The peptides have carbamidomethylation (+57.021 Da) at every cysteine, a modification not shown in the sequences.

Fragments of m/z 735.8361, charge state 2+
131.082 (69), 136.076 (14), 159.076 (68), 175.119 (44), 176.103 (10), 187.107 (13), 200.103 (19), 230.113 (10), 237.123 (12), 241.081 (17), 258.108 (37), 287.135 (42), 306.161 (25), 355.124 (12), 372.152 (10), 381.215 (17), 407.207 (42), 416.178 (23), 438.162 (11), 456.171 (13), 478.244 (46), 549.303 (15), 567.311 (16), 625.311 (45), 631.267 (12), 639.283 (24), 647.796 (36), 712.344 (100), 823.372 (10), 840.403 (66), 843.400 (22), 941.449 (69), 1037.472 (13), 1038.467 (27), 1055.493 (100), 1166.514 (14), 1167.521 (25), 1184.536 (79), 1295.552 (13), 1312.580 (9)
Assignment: SAQENTQSFATMR (0.99)
Monoisotopic mass: 1469.6569 Da; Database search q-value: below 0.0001; From protein: TIGR04551 family protein (MXAN_5931, Q1CZV5); Residues: 205-217; Observed mass: 1469.658 Da; Order not fixed by the main ion series: S1-A2
Peak identities:
| m/z | ion |
|---|---|
| 131.082 | a2 |
| 159.076 | b2 |
| 175.119 | y1 |
| 200.103 | AQ internal |
| 230.113 | TQ internal |
| 258.108 | QE internal |
| 287.135 | b3 |
| 306.161 | y2 |
| 372.152 | QEN internal |
| 407.207 | y3 |
| 416.178 | b4 |
| 478.244 | y4 |
| 625.311 | y5 |
| 631.267 | b6 |
| 647.796 | y11-H2O++ |
| 712.344 | y6 |
| 823.372 | y7-NH3 |
| 840.403 | y7 |
| 941.449 | y8 |
| 1038.467 | y9-NH3 |
| 1055.493 | y9 |
| 1184.536 | y10 |

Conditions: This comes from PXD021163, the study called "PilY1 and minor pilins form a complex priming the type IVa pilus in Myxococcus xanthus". Species of origin: Myxococcus xanthus DK 1622. Sample conditions: strain: DK1622 derivative. The digestion used trypsin. Acquisition instrument: Q Exactive.